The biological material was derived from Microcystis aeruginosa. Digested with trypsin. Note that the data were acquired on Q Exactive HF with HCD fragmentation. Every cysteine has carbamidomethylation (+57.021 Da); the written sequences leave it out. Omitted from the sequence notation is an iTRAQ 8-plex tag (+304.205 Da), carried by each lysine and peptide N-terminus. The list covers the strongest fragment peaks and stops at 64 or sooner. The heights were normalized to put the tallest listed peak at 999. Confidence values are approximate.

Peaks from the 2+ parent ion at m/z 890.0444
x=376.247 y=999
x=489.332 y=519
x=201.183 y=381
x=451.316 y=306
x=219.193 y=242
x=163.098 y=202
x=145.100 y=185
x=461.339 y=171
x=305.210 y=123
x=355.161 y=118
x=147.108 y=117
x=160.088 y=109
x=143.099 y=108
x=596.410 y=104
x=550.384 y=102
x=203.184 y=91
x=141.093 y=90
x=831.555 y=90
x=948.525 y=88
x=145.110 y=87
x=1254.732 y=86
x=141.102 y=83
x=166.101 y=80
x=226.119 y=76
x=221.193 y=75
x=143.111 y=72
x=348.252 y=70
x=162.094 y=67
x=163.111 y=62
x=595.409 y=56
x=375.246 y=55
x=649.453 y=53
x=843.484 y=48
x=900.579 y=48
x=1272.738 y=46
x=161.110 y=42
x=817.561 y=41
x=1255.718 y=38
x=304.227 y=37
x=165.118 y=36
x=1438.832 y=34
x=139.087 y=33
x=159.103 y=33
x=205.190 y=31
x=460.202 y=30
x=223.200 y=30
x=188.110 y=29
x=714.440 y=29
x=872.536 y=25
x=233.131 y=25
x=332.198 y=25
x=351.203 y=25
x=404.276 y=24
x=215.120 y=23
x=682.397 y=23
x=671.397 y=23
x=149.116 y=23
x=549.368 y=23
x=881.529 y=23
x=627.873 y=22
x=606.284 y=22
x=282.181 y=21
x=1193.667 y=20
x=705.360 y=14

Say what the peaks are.
451.316 y1
550.384 y2
649.453 y3
376.247 b1
489.332 b2
714.440 b4
843.484 b5
831.555 y5-H2O
1272.738 y9-H2O
348.252 a1
461.339 a2
881.529 parent-NH3++
226.119 internal PQ
355.161 internal PQE
305.210 intact tag

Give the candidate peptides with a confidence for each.
* ALPQESTVVVK, probability 99%

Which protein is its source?
Large ribosomal subunit protein uL24 (rplX, B0JHZ2), residues 40 to 50.

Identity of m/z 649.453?
m/z 649.453 is assigned as y3, that is, the last 3 residues (VVK), charge 1+.

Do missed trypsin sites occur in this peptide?
Missed sites: 0.

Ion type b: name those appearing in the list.
b1, b2, b4 and b5.